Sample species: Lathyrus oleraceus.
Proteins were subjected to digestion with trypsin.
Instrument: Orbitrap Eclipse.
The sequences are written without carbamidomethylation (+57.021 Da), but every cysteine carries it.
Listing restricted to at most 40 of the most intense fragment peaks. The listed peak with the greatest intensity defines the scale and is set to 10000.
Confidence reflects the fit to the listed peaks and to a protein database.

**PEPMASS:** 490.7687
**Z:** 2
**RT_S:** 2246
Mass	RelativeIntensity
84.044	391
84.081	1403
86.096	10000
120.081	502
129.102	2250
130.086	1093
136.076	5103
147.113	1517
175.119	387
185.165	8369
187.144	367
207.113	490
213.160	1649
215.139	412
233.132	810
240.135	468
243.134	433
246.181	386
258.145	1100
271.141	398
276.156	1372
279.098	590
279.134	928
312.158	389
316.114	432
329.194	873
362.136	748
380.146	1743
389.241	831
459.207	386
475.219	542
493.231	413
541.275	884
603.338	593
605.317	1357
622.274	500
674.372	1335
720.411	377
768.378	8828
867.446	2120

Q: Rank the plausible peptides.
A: {"IVYDTLEK": 0.99}

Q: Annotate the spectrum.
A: [(147.113, "y1"), (276.156, "y2"), (389.241, "y3"), (605.317, "y5"), (768.378, "y6"), (867.446, "y7"), (213.160, "b2"), (129.102, "y1-H2O"), (130.086, "y1-NH3"), (258.145, "y2-H2O"), (185.165, "a2"), (187.144, "internal-TL-CO"), (215.139, "internal-TL"), (243.134, "internal-LE"), (279.098, "internal-YD"), (362.136, "internal-YDT-H2O"), (380.146, "internal-YDT"), (459.207, "internal-DTLE"), (493.231, "internal-YDTL"), (84.044, "immonium E-H2O"), (84.081, "immonium K-NH3"), (86.096, "immonium L/I"), (136.076, "immonium Y")]